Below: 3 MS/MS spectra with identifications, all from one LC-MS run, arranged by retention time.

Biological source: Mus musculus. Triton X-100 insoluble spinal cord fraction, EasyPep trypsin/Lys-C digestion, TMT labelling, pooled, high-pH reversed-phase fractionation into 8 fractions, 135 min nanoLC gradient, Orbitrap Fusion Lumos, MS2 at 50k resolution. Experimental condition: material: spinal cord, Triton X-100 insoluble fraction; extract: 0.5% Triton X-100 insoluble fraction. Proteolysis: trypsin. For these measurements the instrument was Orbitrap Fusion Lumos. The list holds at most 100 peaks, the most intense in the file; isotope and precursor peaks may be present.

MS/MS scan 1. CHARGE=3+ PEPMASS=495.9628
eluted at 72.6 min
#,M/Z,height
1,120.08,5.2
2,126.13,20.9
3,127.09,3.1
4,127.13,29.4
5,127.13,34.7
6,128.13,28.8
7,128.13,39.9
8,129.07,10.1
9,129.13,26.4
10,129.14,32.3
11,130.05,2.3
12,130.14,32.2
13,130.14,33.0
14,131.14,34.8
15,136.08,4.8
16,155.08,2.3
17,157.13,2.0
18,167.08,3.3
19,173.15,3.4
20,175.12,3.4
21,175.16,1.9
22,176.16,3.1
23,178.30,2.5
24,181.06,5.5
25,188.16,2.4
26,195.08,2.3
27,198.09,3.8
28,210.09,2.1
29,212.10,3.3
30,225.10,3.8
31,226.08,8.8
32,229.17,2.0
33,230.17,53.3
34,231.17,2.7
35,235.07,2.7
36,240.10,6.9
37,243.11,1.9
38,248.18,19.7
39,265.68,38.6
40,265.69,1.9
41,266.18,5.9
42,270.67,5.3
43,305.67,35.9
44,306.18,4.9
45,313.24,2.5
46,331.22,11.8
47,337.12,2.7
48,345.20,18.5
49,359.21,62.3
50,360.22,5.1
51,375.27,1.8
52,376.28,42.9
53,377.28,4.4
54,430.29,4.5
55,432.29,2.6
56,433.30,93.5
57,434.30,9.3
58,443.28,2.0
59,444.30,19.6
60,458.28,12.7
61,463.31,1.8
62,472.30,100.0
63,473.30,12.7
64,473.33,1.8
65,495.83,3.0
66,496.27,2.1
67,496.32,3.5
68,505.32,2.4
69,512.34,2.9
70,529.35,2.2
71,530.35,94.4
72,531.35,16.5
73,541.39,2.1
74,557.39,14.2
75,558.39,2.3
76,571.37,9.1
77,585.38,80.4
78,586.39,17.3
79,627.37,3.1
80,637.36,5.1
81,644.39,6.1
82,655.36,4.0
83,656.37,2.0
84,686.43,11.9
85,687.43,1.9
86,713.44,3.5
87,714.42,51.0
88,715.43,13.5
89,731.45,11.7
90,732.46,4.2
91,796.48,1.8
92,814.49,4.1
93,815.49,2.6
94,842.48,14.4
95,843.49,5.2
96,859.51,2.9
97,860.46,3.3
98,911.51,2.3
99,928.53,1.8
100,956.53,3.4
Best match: (+229.16)-ELLEQNPGK(+229.16)
Conf.: 99%
Share of listed intensity explained: 81%
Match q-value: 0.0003
Taxon: Mus musculus
Precursor neutral mass: 1484.867 Da
Annotation: tag reporter (126.13) | int PG-CO (127.09) | tag reporter (127.13) | tag reporter (127.13) | tag reporter (128.13) | tag reporter (128.13) | tag reporter (129.13) | tag reporter (129.14) | tag reporter (130.14) | tag reporter (130.14) | tag reporter (131.14) | int PG (155.08) | int NP (212.10) | whole tag (230.17) | whole tag iso1 (231.17) | int QN (243.11) | y3^2 (265.68) | y3^2 iso1 (266.18) | a1 (331.22) | b1 (359.21) | b1 iso1 (360.22) | y1 (376.28) | y1 iso1 (377.28) | y2 (433.30) | y2 iso1 (434.30) | a2 (444.30) | b2 (472.30) | b2 iso1 (473.30) | y3-H2O (512.34) | y3 (530.35) | y3 iso1 (531.35) | a3 (557.39) | a3 iso1 (558.39) | b3 (585.38) | b3 iso1 (586.39) | y4-NH3 (627.37) | y4 (644.39) | a4 (686.43) | a4 iso1 (687.43) | b4 (714.42) | b4 iso1 (715.43) | a5 (814.49) | a5 iso1 (815.49) | b5 (842.48) | b5 iso1 (843.49) | a6 (928.53) | b6 (956.53)

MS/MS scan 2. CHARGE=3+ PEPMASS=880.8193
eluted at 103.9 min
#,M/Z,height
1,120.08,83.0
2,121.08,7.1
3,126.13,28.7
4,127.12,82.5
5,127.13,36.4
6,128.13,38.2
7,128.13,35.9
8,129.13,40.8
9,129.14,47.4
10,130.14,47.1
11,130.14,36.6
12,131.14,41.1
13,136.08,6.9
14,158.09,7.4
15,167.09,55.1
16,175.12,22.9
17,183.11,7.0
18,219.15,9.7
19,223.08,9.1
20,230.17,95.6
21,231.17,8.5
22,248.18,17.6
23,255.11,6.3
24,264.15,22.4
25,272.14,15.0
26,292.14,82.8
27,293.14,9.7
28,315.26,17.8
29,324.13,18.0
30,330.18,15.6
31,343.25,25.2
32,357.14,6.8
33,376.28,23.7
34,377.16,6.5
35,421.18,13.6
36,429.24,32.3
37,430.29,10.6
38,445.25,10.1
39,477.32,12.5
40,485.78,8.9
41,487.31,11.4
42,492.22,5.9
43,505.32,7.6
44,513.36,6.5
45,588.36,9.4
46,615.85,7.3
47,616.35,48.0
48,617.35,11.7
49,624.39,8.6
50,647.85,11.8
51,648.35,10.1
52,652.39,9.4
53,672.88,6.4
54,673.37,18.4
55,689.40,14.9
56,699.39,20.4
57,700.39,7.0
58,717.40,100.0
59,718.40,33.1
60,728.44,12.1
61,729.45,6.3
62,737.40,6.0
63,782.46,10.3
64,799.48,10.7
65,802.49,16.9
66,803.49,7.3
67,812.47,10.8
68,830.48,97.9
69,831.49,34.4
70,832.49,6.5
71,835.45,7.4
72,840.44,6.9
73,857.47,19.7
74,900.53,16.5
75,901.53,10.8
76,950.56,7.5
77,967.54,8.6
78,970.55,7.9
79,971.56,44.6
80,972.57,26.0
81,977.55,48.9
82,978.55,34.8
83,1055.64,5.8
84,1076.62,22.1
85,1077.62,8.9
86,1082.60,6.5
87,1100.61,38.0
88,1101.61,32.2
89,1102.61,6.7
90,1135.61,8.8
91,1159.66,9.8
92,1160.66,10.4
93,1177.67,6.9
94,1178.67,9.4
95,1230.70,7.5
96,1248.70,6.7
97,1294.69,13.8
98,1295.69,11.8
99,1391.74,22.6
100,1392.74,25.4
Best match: (+229.16)-IRNEDLIFNESLGQGTFTK(+229.16)
Conf.: 99%
Share of listed intensity explained: 40%
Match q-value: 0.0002
Taxon: Mus musculus
Precursor neutral mass: 2639.436 Da
Annotation: Imm-F (120.08) | Imm-F iso1 (121.08) | tag reporter (126.13) | tag reporter (127.12) | tag reporter (127.13) | tag reporter (128.13) | tag reporter (128.13) | tag reporter (129.13) | tag reporter (129.14) | tag reporter (130.14) | tag reporter (130.14) | tag reporter (131.14) | whole tag (230.17) | whole tag iso1 (231.17) | a1 (315.26) | b1 (343.25) | y1 (376.28) | b5^2 (429.24) | y2 (477.32) | b6^2 (485.78) | b8^2 (615.85) | y3 (624.39) | b9^2 (672.88) | b10^2 (737.40) | y5 (782.46) | b5-NH3 (840.44) | b5 (857.47) | y7 (967.54) | b6 (970.55) | b8 (1230.70) | y11-H2O (1392.74)

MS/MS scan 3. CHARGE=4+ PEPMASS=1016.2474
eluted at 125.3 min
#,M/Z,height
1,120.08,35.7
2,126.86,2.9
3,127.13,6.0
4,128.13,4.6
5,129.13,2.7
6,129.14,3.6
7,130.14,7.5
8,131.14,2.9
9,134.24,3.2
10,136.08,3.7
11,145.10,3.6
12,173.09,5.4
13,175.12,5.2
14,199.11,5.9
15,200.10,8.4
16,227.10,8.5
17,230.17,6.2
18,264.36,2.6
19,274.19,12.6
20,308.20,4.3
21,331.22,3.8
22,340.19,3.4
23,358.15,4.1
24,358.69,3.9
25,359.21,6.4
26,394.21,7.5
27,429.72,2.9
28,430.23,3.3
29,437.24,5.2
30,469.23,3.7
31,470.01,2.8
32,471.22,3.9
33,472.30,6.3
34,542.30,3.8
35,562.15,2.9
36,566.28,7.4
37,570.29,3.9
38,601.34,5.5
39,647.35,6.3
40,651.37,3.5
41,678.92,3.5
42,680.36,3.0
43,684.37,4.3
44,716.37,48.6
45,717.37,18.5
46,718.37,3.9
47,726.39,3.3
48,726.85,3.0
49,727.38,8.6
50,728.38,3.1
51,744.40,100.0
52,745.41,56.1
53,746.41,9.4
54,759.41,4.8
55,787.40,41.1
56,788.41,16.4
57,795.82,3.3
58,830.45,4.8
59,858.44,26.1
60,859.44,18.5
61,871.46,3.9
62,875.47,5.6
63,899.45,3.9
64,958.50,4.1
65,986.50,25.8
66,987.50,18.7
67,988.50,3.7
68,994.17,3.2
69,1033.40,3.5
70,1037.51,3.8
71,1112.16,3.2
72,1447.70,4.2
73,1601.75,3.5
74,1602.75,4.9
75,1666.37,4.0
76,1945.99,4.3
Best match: (+229.16)-EIEDAAQFATADPEPPLEELGYHIYSSDPPFEVR
Conf.: 90%
Share of listed intensity explained: 86%
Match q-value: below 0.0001
Taxon: Mus musculus
Precursor neutral mass: 4060.960 Da
Annotation: Imm-F (120.08) | tag reporter (127.13) | tag reporter (128.13) | tag reporter (129.13) | tag reporter (129.14) | tag reporter (130.14) | tag reporter (131.14) | Imm-Y (136.08) | int AT-CO (145.10) | int AT (173.09) | y1 (175.12) | int PE-CO (199.11) | int AQ (200.10) | int PE (227.10) | whole tag (230.17) | y2 (274.19) | int PPL (308.20) | a1 (331.22) | int PLE (340.19) | int GYH (358.15) | b1 (359.21) | int EPPL (437.24) | int PLEE (469.23) | int PPFE (471.22) | b2 (472.30) | int PPLEE (566.28) | int PPFEV (570.29) | b3 (601.34) | y5 (647.35) | b4 (716.37) | b4 iso1 (717.37) | b4 iso2 (718.37) | y6-H2O (726.39) | y6-NH3 (727.38) | y6-NH3 iso1 (728.38) | y6 (744.40) | y6 iso1 (745.41) | y6 iso2 (746.41) | a5 (759.41) | b5 (787.40) | b5 iso1 (788.41) | a6 (830.45) | b6 (858.44) | b6 iso1 (859.44) | a7 (958.50) | b7 (986.50) | b7 iso1 (987.50) | b7 iso2 (988.50) | y28^2 (1602.75)